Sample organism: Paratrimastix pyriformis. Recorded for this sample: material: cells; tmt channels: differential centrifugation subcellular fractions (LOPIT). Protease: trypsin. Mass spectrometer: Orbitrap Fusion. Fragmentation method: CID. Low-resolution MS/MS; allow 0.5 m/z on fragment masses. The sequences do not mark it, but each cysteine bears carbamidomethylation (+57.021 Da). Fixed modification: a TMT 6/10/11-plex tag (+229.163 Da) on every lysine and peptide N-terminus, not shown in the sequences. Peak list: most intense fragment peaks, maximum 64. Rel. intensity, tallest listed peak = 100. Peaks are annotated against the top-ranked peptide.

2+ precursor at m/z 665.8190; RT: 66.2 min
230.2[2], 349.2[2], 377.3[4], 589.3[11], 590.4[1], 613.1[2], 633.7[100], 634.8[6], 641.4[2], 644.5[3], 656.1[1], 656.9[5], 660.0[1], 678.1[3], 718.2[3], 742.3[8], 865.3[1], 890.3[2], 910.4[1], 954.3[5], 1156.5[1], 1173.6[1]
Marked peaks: y5 at 742.3; y7 +PD at 954.3; b1 +F at 377.3; b3 +PD at 589.3; b4 +E at 718.2; b5 +M[Oxidation] at 865.3; b7 +YQ at 1156.5; a1 at 349.2; precursor-H2O^2 at 656.9; b3 M+1 at 590.4
Putative IDs:
#1 FPDEM[Oxidation]YQR (99%)
Mods: oxidation on M5 | Formula: C56[13C]4H88N13[15N]O18S | Calculated mass: 1329.6226 Da | Mass error: +0.6 ppm | Bonds covered: 5 of 7 | Protein's organism: Paratrimastix pyriformis | Observed mass: 1329.623 Da | Order not fixed by the main ion series: P2-D3, Y6-Q7